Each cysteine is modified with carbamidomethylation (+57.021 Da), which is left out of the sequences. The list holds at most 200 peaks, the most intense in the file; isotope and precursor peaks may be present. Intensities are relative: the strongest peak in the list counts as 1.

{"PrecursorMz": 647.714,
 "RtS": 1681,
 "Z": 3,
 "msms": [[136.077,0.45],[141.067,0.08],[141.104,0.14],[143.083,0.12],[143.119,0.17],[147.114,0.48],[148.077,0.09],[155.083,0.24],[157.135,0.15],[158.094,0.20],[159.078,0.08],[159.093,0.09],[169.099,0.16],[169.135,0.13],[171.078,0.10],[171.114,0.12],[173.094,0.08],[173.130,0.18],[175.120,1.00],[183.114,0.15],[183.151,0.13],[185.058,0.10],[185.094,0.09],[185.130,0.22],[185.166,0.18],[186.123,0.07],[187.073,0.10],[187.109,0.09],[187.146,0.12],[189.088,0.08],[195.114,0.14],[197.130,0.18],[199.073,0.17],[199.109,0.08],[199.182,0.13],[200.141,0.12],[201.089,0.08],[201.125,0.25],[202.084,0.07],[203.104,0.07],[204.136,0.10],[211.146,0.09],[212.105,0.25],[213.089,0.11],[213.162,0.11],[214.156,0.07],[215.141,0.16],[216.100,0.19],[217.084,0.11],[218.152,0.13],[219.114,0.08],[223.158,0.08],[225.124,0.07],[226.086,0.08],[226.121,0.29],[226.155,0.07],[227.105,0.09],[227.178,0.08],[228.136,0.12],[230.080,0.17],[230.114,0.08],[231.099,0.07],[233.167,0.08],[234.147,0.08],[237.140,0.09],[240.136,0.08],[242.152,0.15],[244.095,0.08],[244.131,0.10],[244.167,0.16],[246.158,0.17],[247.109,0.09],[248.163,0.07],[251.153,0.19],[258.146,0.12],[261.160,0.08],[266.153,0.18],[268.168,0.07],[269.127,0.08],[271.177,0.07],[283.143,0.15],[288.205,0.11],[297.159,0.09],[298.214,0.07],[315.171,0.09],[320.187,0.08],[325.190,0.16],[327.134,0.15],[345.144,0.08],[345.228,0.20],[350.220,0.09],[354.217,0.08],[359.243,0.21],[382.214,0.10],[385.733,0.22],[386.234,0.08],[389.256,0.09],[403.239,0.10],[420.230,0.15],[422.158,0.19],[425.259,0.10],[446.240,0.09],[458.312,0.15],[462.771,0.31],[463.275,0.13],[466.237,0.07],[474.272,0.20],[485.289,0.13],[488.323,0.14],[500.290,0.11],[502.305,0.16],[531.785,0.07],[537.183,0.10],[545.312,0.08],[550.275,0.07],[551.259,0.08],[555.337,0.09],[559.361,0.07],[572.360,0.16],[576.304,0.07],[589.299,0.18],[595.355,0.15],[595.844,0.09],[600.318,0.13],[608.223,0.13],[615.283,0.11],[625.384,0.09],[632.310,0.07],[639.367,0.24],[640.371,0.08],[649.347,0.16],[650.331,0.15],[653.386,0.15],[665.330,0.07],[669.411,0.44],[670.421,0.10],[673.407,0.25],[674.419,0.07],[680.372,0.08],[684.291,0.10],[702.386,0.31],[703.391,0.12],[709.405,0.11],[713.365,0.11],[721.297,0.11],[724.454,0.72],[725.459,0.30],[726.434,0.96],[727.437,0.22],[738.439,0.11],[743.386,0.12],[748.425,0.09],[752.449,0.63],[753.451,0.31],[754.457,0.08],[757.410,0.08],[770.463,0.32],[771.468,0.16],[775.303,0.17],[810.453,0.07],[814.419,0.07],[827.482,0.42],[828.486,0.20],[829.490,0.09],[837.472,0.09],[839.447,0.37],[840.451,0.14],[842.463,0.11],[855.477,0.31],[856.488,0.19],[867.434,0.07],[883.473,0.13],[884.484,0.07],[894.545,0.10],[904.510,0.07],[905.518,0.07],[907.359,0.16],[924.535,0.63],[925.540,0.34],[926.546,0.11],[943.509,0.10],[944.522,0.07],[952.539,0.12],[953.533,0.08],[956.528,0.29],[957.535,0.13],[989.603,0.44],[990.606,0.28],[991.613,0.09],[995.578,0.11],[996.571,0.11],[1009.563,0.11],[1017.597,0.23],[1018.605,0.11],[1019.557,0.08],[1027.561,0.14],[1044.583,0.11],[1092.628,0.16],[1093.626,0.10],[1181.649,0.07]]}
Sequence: LQSRPAVPPAPGPGQVTLR
Probability correct: 99%
Modifications: none
Calculated monoisotopic mass: 1940.0956 Da
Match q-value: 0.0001
From protein: Synaptic vesicle membrane protein VAT-1 homolog (Vat1, Q3MIE4)
Protein positions: 75-93
Species: Rattus norvegicus
Measured neutral mass: 1940.120 Da
Identified fragments:
- 158.094: y1-NH3
- 175.120: y1
- 186.123: y3-H2O++
- 212.105: internal GPG
- 214.156: a2
- 225.124: b2-NH3
- 226.121: internal APG
- 242.152: b2
- 266.153: internal PPA
- 268.168: internal PAV
- 271.177: y2-NH3
- 283.143: internal PGQ
- 288.205: y2
- 382.214: internal PGQV
- 385.733: y7++
- 386.234: y7++ iso1
- 389.256: y3
- 420.230: internal PPAPG
- 425.259: b8++
- 462.771: y9++
- 463.275: y9++ iso1
- 485.289: b4
- 488.323: y4
- 500.290: b10-H2O++
- 625.384: a6
- 653.386: b6
- 673.407: y6
- 724.454: a7
- 725.459: a7 iso1
- 752.449: b7
- 753.451: b7 iso1
- 754.457: b7 iso2
- 770.463: y7
- 771.468: y7 iso1
- 810.453: y8-NH3
- 827.482: y8
- 828.486: y8 iso1
- 829.490: y8 iso2
- 905.518: y18-H2O++
- 924.535: y9
- 925.540: y9 iso1
- 926.546: y9 iso2
- 989.603: a10
- 990.606: a10 iso1
- 991.613: a10 iso2
- 995.578: y10
- 1017.597: b10
- 1018.605: b10 iso1
- 1092.628: y11
- 1093.626: y11 iso1

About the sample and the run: Species in the dataset: Rattus norvegicus and Cavia porcellus. Conditions of this sample: run type: fraction series; material: cochlea (whole tissue); health: healthy; extract: SDS-PAGE in-gel trypsin digest; fraction: gel slice 4. The peptides result from digestion with trypsin. Instrument = Q Exactive; fragmentation = HCD.